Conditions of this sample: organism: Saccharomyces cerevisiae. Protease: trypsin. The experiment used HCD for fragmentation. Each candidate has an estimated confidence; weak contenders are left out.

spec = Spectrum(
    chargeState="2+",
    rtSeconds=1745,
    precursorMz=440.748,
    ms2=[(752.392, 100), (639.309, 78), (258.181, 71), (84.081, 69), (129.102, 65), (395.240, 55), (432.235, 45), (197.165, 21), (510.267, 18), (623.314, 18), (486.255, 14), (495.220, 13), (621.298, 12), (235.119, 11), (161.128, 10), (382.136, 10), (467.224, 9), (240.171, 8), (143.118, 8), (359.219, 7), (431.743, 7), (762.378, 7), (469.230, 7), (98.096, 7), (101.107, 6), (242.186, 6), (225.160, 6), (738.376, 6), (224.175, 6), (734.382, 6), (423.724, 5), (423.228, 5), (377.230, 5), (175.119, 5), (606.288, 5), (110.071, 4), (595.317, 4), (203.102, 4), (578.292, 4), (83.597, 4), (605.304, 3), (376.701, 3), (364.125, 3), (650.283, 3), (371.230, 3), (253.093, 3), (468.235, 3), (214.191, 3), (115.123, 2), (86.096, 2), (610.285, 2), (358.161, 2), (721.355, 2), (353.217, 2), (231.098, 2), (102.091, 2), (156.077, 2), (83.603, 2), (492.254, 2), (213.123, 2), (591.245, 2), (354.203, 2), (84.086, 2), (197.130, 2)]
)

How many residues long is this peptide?
It contains 8 residues.

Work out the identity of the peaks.
imm K-NH3 84.081, imm L/I 86.096, a1 101.107, imm H 110.071, y1 156.077, a2 214.191, b2-H2O 224.175, b2-NH3 225.160, b2 242.186, b3-H2O 353.217, b3-NH3 354.203, b3 371.230, y7++ 376.701, precursor-H2O++ 431.743, precursor-NH3++ 432.235, y5-H2O 492.254, y5 510.267, y6-H2O 621.298, y6 639.309, y7-H2O 734.382, y7 752.392

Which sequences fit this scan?
KLESPVAH
Confidence: secure, 99%

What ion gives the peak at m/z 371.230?
For m/z 371.230, the assignment is b3: the first 3 residues (KLE), charge 1+.

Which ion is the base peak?
m/z 752.392 represents y7, namely the last 7 residues (LESPVAH), charge 1+.

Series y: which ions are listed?
y1, y5, y6 and y7.